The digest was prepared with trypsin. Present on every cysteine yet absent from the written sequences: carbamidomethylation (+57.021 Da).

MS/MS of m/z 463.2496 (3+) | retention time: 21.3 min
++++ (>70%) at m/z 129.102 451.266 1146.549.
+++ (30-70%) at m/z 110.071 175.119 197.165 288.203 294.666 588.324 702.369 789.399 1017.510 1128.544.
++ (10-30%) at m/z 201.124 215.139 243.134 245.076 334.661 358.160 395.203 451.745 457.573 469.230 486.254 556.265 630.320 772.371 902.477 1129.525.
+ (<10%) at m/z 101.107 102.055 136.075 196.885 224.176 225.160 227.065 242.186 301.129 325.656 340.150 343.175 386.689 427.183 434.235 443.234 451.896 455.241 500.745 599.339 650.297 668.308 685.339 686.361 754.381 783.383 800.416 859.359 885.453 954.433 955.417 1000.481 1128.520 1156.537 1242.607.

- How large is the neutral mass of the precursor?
  Multiplying (m/z − 1.00728) by 3 gives a neutral mass of 1386.727 Da.

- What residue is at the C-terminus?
  Arginine, i.e. R.

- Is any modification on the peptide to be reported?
  No.

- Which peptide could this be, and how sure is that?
  KIEDLSNHYIR
Estimated probability: 0.99
Could also be: none found

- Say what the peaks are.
  175.119	y1
288.203	y2
451.266	y3
588.324	y4
294.666	y4(2+)
702.369	y5
789.399	y6
395.203	y6(2+)
902.477	y7
451.745	y7(2+)
1017.510	y8
1146.549	y9
630.320	y10(2+)
242.186	b2
486.254	b4
599.339	b5
800.416	b7
434.235	y3-NH3
685.339	y5-NH3
343.175	y5-NH3(2+)
772.371	y6-NH3
386.689	y6-NH3(2+)
885.453	y7-NH3
443.234	y7-NH3(2+)
1000.481	y8-NH3
500.745	y8-NH3(2+)
1128.544	y9-H2O
1129.525	y9-NH3
1242.607	y10-NH3
224.176	b2-H2O
225.160	b2-NH3
469.230	b4-NH3
783.383	b7-NH3
101.107	a1
457.573	precursor-NH3(3+)
201.124	int LS
215.139	int IE-CO
227.065	int ED-H2O
243.134	int IE
245.076	int ED
301.129	int HY
340.150	int IED-H2O
358.160	int IED
102.055	E immonium
110.071	H immonium
136.075	Y immonium

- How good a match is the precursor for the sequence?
  Error +1.0 ppm vs. calculated m/z 463.2491.

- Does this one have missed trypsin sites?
  The sequence shows 1: after K1.

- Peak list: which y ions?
  y1, y2, y3, y4, y5, y6, y7, y8, y9 and y10.